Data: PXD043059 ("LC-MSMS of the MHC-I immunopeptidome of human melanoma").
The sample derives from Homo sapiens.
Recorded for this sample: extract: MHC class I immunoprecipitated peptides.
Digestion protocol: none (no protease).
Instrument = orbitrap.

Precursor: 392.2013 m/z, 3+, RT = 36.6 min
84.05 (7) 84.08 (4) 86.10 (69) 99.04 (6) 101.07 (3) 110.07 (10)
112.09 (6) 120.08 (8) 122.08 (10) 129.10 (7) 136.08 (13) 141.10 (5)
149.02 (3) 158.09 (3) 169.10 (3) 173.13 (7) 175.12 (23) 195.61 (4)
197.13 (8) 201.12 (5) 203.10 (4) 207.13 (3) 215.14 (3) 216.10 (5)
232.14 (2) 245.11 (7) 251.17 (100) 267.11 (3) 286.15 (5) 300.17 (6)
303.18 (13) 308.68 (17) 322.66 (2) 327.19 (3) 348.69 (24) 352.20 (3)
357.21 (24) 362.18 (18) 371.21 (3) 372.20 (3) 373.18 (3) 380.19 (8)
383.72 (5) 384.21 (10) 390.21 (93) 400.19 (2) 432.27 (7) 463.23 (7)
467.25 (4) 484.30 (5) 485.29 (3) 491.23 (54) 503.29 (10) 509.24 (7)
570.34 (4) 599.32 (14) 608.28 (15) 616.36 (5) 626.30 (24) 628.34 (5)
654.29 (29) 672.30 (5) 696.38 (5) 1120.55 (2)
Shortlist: {"EIHEYLSQR": 0.99}
Modified residues: none | Theoretical neutral mass: 1173.5778 Da | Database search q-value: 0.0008 | Protein match: Ubiquitin carboxyl-terminal hydrolase 32 (USP32, Q8NFA0) | Residues: 650-658 | Precursor neutral mass: 1173.582 Da
Assignments:
mz,ion
175.12,y1
303.18,y2
390.21,y3
195.61,y3++
503.29,y4
380.19,b3
509.24,b4
672.30,b5
158.09,y1-NH3
286.15,y2-NH3
372.20,y3-H2O
373.18,y3-NH3
485.29,y4-H2O
362.18,b3-H2O
491.23,b4-H2O
654.29,b5-H2O
215.14,a2
173.13,internal LS-CO
201.12,internal LS
216.10,internal SQ
267.11,internal HE
84.05,imm(E-H2O)
86.10,imm(L/I)
101.07,imm(Q)
110.07,imm(H)
112.09,imm(R-NH3)
136.08,imm(Y)